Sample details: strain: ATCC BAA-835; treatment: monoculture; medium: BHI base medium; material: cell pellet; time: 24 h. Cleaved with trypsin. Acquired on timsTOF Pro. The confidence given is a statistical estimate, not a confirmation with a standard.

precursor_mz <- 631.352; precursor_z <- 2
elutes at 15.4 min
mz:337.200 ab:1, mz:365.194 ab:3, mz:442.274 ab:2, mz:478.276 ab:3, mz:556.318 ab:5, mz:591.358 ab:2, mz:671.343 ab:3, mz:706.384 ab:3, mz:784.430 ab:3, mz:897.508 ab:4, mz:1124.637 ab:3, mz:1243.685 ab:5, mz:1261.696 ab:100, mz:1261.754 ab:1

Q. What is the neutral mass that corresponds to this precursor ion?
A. With 1.00728 as the proton mass, (m/z − 1.00728) × 2 = 1260.689 Da.

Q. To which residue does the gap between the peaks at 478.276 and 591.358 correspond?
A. The interval measures 113.082 and matches leucine or isoleucine (L/I), residue mass 113.084.

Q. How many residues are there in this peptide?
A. 12 residues.

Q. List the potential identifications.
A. HGGLLIDNPGIR
ID confidence: very high
Not ruled out: -

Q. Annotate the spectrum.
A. 365.194 = b4 | 442.274 = y4 | 478.276 = b5 | 556.318 = y5 | 591.358 = b6 | 671.343 = y6 | 706.384 = b7 | 784.430 = y7 | 897.508 = y8 | 1124.637 = y11 | 1261.696 = precursor